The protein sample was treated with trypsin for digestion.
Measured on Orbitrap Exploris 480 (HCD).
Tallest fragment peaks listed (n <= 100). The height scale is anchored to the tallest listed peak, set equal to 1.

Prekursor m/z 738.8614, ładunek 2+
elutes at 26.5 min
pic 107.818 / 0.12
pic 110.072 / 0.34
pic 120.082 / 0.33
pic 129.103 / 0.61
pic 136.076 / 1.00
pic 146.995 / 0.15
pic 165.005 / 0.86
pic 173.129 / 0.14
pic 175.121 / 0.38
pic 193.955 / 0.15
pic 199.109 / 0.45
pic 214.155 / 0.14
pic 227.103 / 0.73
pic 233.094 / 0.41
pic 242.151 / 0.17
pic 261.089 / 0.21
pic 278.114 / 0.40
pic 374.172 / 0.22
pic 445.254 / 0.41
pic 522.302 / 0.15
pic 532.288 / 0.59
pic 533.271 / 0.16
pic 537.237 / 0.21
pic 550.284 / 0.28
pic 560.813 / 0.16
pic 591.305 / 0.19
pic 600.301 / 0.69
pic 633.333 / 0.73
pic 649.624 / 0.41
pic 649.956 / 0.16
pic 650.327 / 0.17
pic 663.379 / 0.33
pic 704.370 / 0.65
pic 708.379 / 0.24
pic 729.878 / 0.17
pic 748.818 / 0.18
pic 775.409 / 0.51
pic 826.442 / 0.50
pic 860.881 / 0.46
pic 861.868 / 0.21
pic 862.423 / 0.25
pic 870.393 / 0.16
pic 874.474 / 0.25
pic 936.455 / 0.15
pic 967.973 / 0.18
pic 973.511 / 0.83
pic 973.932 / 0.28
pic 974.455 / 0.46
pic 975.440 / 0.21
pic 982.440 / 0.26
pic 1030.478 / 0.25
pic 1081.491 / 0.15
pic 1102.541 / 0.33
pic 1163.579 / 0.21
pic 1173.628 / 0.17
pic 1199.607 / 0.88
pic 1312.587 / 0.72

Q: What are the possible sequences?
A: YNPEFYLTNTSK (almost certain)

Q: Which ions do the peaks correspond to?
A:
550.284 → y5
663.379 → y6
826.442 → y7
973.511 → y8
1102.541 → y9
1199.607 → y10
600.301 → y10^2+
278.114 → b2
129.103 → y1-H2O
591.305 → y10-H2O^2+
261.089 → b2-NH3
1312.587 → b11-H2O
374.172 → int(PEF)
537.237 → int(PEFY)
650.327 → int(PEFYL)
120.082 → F immonium
136.076 → Y immonium

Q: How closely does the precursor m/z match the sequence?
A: The mass error is +10.1 ppm, as the calculated m/z is 738.8539.

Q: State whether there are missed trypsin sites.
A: Missed cleavages: none.

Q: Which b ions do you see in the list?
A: b2.